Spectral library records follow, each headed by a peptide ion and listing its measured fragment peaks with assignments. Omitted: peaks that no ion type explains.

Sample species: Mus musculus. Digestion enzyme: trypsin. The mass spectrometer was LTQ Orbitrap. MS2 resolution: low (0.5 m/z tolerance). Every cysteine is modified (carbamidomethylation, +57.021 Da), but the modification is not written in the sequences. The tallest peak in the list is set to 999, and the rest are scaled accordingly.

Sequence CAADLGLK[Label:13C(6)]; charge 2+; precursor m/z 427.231
153.32 (49) (y1)
204.19 (204) (a2)
232.08 (207) (b2)
303.04 (126) (b3)
311.64 (61) (y6²⁺)
400.13 (98) (b4-H2O)
436.30 (294) (y4)
437.28 (30) (y4 13C)
551.29 (242) (y5)
622.29 (999) (y6)
623.34 (58) (y6 13C)
693.50 (63) (y7)
701.28 (49) (b7)
Confidence: 99%

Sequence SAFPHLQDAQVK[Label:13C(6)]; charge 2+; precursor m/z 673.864
451.14 (194) (y4)
472.88 (174) (y8²⁺)
512.07 (88) (a5 or y9-H2O²⁺)
521.42 (999) (y9²⁺)
566.26 (56) (y5)
653.30 (32) (b6)
781.33 (32) (b7)
807.29 (121) (y7)
808.42 (75) (y7 13C)
896.34 (137) (b8)
897.41 (70) (b8 13C)
1041.43 (197) (y9)
1095.50 (81) (b10)
1096.39 (32) (b10 13C)
1194.42 (37) (b11)
Confidence: 99%